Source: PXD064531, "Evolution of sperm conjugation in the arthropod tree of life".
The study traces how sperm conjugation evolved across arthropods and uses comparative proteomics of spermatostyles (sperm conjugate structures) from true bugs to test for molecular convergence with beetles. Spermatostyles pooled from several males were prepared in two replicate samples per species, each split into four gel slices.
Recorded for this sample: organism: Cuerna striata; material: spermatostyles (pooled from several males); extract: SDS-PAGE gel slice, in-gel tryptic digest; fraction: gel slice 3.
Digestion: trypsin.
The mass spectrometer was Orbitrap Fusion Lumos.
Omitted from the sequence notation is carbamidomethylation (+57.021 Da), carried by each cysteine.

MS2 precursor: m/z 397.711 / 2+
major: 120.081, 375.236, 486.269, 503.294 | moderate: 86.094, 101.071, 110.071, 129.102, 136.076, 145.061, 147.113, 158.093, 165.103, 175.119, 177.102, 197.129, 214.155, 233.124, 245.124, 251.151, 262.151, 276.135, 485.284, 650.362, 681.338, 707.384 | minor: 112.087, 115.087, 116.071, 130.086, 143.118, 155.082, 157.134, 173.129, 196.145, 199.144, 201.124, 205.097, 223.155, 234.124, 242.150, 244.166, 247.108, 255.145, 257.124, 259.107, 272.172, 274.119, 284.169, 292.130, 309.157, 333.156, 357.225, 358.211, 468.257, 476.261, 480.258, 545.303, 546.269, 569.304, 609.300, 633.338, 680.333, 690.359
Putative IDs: {"SGFQISR": "99%"}
Elemental formula: C34H55N11O11
Monoisotopic mass: 793.4083 Da
Share of listed intensity explained: 74%
Bonds covered: 6 of 6
Precursor neutral mass: 793.407 Da
Residues whose order the peaks leave open: none
Identified fragments:
ion	m/z
y1 +R	175.12
y2 +S	262.15
y3 +I	375.24
y4 +Q	503.29
y5 +F	650.36
y6 +G	707.38
b2 +SG	145.06
b3 +F	292.13
y1-NH3	158.09
y2-NH3	245.12
y3-H2O	357.23
y3-NH3	358.21
y4-H2O	485.28
y4-NH3	486.27
y5-NH3	633.34
y6-NH3	690.36
b3-H2O	274.12
IS-CO internal	173.13
GF-CO internal	177.10
IS internal	201.12
GF internal	205.10
QI-CO internal	214.16
QI internal	242.15
FQ internal	276.14
GFQ internal	333.16
Q immonium	101.07
R-NH3 immonium	112.09
F immonium	120.08